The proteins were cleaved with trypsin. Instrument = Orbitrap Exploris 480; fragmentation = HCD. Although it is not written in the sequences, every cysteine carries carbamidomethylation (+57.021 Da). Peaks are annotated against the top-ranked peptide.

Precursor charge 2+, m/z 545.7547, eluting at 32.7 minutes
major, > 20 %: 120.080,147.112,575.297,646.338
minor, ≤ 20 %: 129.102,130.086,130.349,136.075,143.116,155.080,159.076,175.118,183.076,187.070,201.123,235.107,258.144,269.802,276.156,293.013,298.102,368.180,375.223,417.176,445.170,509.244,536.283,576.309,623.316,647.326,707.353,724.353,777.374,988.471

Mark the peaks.
147.11 y1 +K | 276.16 y2 +E | 375.22 y3 +V | 575.30 y5 +AE | 646.34 y6 +A | 183.08 b2 +(pyro)-QA | 298.10 b3 +D | 445.17 b4 +F | 129.10 y1-18 | 130.09 y1-17 | 258.14 y2-18 | 155.08 a2 | 417.18 a4 | 159.08 int. AD-28 | 187.07 int. AD | 120.08 Imm-F

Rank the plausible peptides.
(pyro)-QADFAAEVEK, probability 99%